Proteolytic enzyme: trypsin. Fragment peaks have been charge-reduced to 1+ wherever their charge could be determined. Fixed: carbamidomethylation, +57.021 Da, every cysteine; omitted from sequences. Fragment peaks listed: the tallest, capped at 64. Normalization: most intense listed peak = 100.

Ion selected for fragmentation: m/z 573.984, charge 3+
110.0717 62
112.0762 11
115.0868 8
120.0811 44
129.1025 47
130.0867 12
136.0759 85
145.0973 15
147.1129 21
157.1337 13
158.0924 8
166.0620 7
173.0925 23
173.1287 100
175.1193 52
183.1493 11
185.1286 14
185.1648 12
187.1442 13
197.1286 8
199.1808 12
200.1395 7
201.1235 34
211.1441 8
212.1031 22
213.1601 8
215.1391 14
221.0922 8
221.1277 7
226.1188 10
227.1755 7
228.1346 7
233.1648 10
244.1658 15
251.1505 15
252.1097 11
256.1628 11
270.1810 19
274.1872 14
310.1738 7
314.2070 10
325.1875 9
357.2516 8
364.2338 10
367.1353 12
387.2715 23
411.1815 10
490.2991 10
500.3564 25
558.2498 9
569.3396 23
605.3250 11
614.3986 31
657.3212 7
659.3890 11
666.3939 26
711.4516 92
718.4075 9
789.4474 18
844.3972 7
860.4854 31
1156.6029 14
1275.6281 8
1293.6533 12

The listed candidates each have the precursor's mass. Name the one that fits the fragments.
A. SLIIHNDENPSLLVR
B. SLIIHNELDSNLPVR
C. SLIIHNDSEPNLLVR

Pick C, SLIIHNDSEPNLLVR.

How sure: 99%
Explained peaks: imm. H at 110.0717 | y1-NH3 at 158.0924 | a2 at 173.1287 | y1 at 175.1193 | b2 at 201.1235 | y2 at 274.1872 | b3 at 314.2070 | internal-PNL at 325.1875 | internal-IIH at 364.2338 | internal-HND at 367.1353 | y3 at 387.2715 | y4 at 500.3564 | y5 at 614.3986 | y6 at 711.4516 | y10 at 1156.6029 | y11 at 1293.6533